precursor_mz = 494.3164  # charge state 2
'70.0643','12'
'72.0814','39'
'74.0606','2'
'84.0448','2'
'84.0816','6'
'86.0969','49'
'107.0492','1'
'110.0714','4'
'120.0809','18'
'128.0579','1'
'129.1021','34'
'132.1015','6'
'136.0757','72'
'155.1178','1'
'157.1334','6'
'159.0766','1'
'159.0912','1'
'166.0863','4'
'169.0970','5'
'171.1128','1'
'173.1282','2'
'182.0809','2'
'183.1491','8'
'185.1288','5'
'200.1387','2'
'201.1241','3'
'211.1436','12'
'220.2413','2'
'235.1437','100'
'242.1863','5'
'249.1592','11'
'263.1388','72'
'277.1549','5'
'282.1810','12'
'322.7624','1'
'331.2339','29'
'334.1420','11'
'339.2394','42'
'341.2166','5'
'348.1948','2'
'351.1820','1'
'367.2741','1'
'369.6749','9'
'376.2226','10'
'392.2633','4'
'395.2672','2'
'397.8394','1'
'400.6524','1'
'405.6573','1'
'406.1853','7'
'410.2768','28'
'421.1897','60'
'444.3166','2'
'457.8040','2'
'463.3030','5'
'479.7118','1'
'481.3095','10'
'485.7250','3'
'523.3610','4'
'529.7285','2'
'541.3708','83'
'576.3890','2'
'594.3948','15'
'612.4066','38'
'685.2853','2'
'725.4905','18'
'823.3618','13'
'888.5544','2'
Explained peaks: y1 +L (132.1015), y3 +KA (331.2339), y4 +L (444.3166), y5 +P (541.3708), y6 +A (612.4066), y7 +I (725.4905), y8 +Y (888.5544), b2 +VY (263.1388), b3 +I (376.2226), y2-H2O (185.1288), a2 (235.1437), internal AP (169.0970), internal PL-CO (183.1491), internal KA (200.1387), internal PL (211.1436), internal LK (242.1863), internal YI-CO (249.1592), internal YI (277.1549), internal IAP (282.1810), internal PLK (339.2394), internal IAPL (395.2672), internal APLK (410.2768), immonium P (70.0643), immonium V (72.0814), immonium K-NH3 (84.0816), immonium L/I (86.0969), immonium Y (136.0757)
Sequences that fit: {"VYIAPLKAL": "99%"}
Formula: C49H82N10O11; Theoretical neutral mass: 986.6165 Da; Precursor mass error: +1.8 ppm; Backbone bonds with an ion: 7 of 8; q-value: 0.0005; Protein: Activating signal cointegrator 1 complex subunit 3 (ASCC3, Q8N3C0); Position in protein: 1376-1384; Taxon: Homo sapiens; Measured neutral mass: 986.618 Da

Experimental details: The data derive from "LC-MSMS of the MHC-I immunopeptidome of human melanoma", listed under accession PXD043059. In terms of species, the sample is from Homo sapiens. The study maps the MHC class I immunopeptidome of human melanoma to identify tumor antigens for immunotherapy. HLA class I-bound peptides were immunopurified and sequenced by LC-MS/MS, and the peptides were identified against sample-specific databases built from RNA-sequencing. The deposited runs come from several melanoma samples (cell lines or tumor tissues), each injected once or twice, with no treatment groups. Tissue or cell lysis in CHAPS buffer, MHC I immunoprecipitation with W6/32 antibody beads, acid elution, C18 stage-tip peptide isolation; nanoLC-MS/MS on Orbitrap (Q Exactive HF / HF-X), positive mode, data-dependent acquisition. Protease digestion: not performed.